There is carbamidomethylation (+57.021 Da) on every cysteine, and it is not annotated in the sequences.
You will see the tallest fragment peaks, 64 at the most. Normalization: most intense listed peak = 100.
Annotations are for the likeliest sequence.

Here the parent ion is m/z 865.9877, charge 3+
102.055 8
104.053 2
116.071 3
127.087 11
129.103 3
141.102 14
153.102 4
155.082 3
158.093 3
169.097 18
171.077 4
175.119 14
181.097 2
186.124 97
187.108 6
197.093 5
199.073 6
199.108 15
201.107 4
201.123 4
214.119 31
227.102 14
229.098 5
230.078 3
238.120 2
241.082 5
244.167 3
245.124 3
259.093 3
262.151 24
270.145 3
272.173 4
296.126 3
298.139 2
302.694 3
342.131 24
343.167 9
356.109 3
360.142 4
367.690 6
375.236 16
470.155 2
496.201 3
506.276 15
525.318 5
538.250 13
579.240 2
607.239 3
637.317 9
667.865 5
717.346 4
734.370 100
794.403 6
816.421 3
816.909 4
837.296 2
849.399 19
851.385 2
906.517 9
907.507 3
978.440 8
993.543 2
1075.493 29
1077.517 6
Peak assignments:
y1 175.12
y2 262.15
y3 375.24
y4 506.28
y5 637.32
y6 734.37
y6++ 367.69
y7 849.40
y8 978.44
y9 1075.49
y9++ 538.25
b2 214.12
y1-NH3 158.09
y2-NH3 245.12
y6-NH3 717.35
b2-NH3 197.09
a2 186.12
internal EP-CO 199.11
internal LS 201.12
internal EP 227.10
internal DN 230.08
internal EE-H2O 241.08
internal EE 259.09
internal PED 342.13
internal PMM 360.14
imm(E) 102.06
imm(M) 104.05
Likeliest peptide: NVEEDNES[Phospho]DLS[Phospho]EPEDPMMLSR
Conf.: very strong
Lower-ranked matches: none
Calculated monoisotopic mass: 2594.9431 Da; Backbone bonds with an ion: 10 of 20; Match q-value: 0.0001; Protein: Zuotin (NCU03009, Q1K934); Residues: 72-92; Taxon: Neurospora crassa; Measured neutral mass: 2594.941 Da; Order taken from the database: N1-V2, E3-E12

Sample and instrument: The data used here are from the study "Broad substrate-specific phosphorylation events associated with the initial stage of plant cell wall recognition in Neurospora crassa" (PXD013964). Organism: Neurospora crassa. The sample: strain: FGSC 2489; genotype: wild type; medium: Vogel's salts, pre-grown on 2% sucrose; treatment: glucomannodextrins; dose: 2 mM; time: 2 minute; extract: IMAC phosphopeptide enrichment. Peptides were produced with trypsin as the protease. The mass spectrometer used for acquisition was Q Exactive.